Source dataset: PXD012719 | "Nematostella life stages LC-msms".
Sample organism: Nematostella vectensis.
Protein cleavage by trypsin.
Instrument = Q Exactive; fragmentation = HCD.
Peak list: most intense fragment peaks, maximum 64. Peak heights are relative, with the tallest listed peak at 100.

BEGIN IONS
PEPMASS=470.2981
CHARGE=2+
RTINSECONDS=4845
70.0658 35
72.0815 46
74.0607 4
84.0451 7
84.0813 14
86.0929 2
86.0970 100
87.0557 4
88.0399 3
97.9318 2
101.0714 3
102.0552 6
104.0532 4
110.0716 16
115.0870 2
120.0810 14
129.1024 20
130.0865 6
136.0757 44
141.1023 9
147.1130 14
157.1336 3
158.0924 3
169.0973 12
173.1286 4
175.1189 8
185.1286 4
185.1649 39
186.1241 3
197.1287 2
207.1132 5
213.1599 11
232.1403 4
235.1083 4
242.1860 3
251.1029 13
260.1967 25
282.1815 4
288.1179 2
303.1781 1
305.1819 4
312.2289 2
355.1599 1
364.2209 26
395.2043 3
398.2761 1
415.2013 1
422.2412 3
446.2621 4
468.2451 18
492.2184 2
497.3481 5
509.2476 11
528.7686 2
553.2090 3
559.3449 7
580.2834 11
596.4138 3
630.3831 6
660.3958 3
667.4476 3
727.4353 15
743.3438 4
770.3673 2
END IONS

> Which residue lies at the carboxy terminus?
Residue: lysine (K).

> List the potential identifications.
1. VIPAIADLK (prob. 99%)

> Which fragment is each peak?
70.0658 (imm P) | 72.0815 (imm V) | 84.0813 (imm K-NH3) | 86.0970 (imm L/I) | 88.0399 (imm D) | 129.1024 (y1-H2O) | 130.0865 (y1-NH3) | 141.1023 (PA-CO internal) | 147.1130 (y1) | 157.1336 (AI-CO internal) | 169.0973 (PA internal) | 185.1286 (AI internal) | 185.1649 (a2) | 213.1599 (b2) | 242.1860 (y2-H2O) | 260.1967 (y2) | 282.1815 (IPA internal) | 364.2209 (y7²⁺) | 446.2621 (y4) | 468.2451 (PAIAD internal) | 559.3449 (y5) | 630.3831 (y6) | 727.4353 (y7)
Likely also present: GKVIVVAYANYGR (3+, m/z 470.60): 175.1189 (y1) | 186.1241 (b2) | 232.1403 (y2) | 395.2043 (y3) | 398.2761 (b4) | 497.3481 (b5) | 509.2476 (y4) | 580.2834 (y5) | 596.4138 (b6) | 667.4476 (b7) | 743.3438 (y6)